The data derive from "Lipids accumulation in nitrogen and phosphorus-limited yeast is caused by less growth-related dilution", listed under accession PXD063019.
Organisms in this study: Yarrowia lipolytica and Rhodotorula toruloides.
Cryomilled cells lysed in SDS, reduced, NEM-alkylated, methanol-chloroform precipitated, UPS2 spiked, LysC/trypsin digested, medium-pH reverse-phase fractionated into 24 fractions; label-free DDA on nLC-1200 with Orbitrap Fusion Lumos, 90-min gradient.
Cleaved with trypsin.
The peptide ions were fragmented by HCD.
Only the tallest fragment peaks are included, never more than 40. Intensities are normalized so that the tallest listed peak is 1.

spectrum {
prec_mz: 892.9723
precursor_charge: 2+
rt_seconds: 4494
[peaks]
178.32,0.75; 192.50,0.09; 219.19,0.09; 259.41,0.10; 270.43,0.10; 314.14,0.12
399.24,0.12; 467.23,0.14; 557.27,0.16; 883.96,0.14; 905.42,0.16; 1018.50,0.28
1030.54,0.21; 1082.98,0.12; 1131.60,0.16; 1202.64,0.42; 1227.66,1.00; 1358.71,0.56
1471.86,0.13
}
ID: QANIGVALLNGTEEDLK - 90%
Modified residues: none
Elemental formula: C76H129N21O28
Calculated monoisotopic mass: 1783.9316 Da
Precursor mass error: -0.9 ppm
Matched intensity: 41%
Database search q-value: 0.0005
Identified fragments:
314.14,b3
467.23,b5-NH3
883.96,parent-H2O²⁺
905.42,y8
1018.50,y9
1131.60,y10
1202.64,y11
1358.71,y13